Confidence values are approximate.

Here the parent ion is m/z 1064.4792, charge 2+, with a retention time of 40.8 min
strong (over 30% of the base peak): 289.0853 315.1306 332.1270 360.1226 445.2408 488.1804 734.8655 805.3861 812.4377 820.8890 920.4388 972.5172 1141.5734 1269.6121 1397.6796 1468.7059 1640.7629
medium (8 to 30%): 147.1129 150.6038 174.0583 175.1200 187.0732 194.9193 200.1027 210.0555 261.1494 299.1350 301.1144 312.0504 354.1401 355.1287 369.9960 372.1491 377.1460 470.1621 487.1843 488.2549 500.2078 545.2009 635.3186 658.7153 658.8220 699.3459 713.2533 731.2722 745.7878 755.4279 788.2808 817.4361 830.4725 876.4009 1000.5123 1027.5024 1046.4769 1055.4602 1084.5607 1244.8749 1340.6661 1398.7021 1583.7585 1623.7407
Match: (+42.01)-MDAQGDAGAQGGSQGGPRPSNK (99%)
PTMs: acetylation on the N-terminus | Elemental formula: C83H134N30O34S | Calculated monoisotopic mass: 2126.9399 Da | Precursor error: +1.8 ppm | Share of listed intensity explained: 66% | Source protein: Synaptobrevin-1 (snb-1, O02495) | Organism: Caenorhabditis elegans | Observed mass: 2126.944 Da | Order taken from the database: G12-Q14, G15-R18, P19-N21
What each peak is:
360.1226 b3
289.0853 b2
1141.5734 y12
1397.6796 y15
1640.7629 y18
734.8655 y16²⁺
812.4377 y8
820.8890 y18²⁺
920.4388 y20²⁺
315.1306 internal-DAQ
332.1270 a3
488.1804 b4
445.2408 y4
876.4009 y19-NH3²⁺
545.2009 b5
174.0583 b1
372.1491 internal-DAQG
1084.5607 y11
187.0732 internal-DA
1340.6661 y14
200.1027 internal-AQ
699.3459 y15²⁺
1583.7585 y17
1623.7407 y18-NH3
1055.4602 precursor-H2O²⁺
147.1129 y1
788.2808 b8
301.1144 internal-QGD
731.2722 b7
713.2533 b7-H2O
635.3186 y13²⁺
299.1350 internal-PSN

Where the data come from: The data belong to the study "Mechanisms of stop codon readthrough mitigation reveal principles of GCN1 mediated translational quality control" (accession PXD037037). Organisms in this study: Caenorhabditis elegans and Homo sapiens. Proteolytic enzyme: trypsin. Setup: Q Exactive HF, HCD.